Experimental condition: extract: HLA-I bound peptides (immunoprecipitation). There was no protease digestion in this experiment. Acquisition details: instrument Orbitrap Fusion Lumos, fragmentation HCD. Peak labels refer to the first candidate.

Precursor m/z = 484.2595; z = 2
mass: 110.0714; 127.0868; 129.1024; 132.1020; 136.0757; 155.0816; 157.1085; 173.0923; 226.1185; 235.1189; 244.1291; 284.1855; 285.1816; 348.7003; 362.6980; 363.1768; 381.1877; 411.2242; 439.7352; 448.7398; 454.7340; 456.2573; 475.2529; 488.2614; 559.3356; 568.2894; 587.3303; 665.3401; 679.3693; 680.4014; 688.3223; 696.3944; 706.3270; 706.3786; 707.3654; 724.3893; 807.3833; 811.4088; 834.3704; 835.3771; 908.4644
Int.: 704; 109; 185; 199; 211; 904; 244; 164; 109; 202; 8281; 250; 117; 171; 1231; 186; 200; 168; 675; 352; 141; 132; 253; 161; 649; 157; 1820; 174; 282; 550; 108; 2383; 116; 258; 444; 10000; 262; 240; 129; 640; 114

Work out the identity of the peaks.
110.0714  imm H
127.0868  int(PG-CO)
155.0816  int(PG)
226.1185  y3-H2O+
235.1189  int(HP)
244.1291  y3+
362.6980  b6++
363.1768  y4-H2O+
381.1877  y4+
411.2242  b7++
439.7352  b8++
475.2529  precursor-H2O++
488.2614  b4+
559.3356  a5+
568.2894  int(PSFVH)
587.3303  b5+
665.3401  int(PSFVHP)
696.3944  a6+
706.3786  b6-H2O+
707.3654  b6-NH3+
724.3893  b6+
811.4088  y8+

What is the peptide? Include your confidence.
RPSFVHPGA (prob. 99%)

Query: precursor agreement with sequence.
The error is +0.9 ppm, given a calculated m/z of 484.2591.

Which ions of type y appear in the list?
y3, y4 and y8.

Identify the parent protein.
DAZ-associated protein 2 (DAZAP2, Q15038), residues 47 to 55.